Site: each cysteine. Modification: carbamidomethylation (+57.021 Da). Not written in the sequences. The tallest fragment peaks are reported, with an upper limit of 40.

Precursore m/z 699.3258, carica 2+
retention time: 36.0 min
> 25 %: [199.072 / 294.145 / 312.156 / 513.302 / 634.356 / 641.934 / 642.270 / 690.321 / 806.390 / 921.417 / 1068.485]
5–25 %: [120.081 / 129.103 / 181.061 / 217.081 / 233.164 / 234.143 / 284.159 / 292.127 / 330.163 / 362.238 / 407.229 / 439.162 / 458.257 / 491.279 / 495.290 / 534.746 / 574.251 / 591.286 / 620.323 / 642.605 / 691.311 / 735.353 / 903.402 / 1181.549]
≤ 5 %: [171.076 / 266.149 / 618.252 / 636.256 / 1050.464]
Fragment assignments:
imm F	120.081
y(1)-H2O	129.103
b(2)-H2O	199.072
b(2)	217.081
y(2)	234.143
b(3)-H2O	312.156
b(3)	330.163
y(3)	362.238
y(4)	491.279
y(9)++	534.746
b(5)-H2O	574.251
y(10)++	591.286
y(5)	620.323
p-H2O++	690.321
y(6)	735.353
y(7)	806.390
y(8)-H2O	903.402
y(8)	921.417
y(9)-H2O	1050.464
y(9)	1068.485
y(10)	1181.549
Leading candidate: [Acetyl]-SSIFDADEEKSK (confidence 99%)
Precursor error: +0.9 ppm
Intensity explained: 61%
Bonds covered: 9 of 11
Protein match: ADP-ribosylation factor-binding protein GGA2 (GGA2, Q9UJY4)
Protein's organism: Homo sapiens
Stretches of unproven order: S1-S2, S11-K12

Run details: Species: Homo sapiens. Proteins were proteolysed with trypsin. Precursors were fragmented using HCD.